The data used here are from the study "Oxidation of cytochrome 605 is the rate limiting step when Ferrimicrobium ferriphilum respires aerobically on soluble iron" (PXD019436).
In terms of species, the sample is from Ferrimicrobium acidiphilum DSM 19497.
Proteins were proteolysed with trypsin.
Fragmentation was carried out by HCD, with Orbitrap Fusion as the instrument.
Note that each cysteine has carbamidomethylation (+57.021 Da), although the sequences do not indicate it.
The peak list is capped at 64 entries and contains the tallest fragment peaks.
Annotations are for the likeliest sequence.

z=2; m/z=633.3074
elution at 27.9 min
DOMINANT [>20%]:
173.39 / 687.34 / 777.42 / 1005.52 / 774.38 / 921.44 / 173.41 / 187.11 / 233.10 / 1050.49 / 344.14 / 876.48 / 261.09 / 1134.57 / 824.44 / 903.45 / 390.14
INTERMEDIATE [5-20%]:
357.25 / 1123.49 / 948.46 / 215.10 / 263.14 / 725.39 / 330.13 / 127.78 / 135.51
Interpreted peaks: y6 777.42 | y8 1005.52 | a2 233.10 | y7 876.48 | b2 261.09 | y9 1134.57 | b3 390.14 | y3 357.25
Proposed peptide: MQ(+0.98)EVYQEPIK (99%)
Precursor mass error: -0.5 ppm
Explained intensity: 32%
From protein: Putative oxidoreductase (FEAC_05060, A0A0D8FWX2)
Taxon: Ferrimicrobium acidiphilum
Residues whose order the peaks leave open: Y5-E7, P8-K10